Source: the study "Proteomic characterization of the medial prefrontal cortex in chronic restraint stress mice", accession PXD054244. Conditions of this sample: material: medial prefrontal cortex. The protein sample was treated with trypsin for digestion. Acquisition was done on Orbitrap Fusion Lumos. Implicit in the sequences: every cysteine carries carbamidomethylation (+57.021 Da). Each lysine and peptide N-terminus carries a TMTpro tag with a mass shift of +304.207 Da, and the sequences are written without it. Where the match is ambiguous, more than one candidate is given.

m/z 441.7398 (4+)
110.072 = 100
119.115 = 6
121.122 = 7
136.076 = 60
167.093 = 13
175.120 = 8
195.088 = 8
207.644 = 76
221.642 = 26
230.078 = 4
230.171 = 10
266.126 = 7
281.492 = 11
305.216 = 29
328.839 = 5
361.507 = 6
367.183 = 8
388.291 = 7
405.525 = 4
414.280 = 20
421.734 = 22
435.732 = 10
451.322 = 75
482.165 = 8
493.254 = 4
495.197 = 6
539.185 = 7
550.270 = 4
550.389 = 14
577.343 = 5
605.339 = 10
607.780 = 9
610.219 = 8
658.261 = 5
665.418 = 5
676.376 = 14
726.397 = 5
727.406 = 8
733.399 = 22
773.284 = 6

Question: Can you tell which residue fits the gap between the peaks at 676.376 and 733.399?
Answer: Gap of 57.023 observed, consistent with residue mass 57.021 for glycine (G).

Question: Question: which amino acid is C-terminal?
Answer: Residue: lysine (K).

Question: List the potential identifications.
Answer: {"HYAGHNDDVK": "very high, 99%"}

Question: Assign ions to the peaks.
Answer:
m/z 451.32: y1+ +K
m/z 550.39: y2+ +V
m/z 665.42: y3+ +D
m/z 221.64: b1++ +H
m/z 605.34: b2+ +Y
m/z 676.38: b3+ +A
m/z 733.40: b4+ +G
m/z 435.73: b5++ +H
m/z 328.84: b6+++ +N
m/z 550.27: b7++ +D
m/z 367.18: b7+++
m/z 607.78: b8++ +D
m/z 405.53: b8+++
m/z 414.28: a1+
m/z 577.34: a2+
m/z 167.09: internal-GH-CO
m/z 195.09: internal-GH
m/z 230.08: internal-ND
m/z 266.13: internal-AGH
m/z 482.17: internal-HNDD
m/z 110.07: imm. H
m/z 136.08: imm. Y
m/z 305.22: intact tag

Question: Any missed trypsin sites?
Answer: None were missed.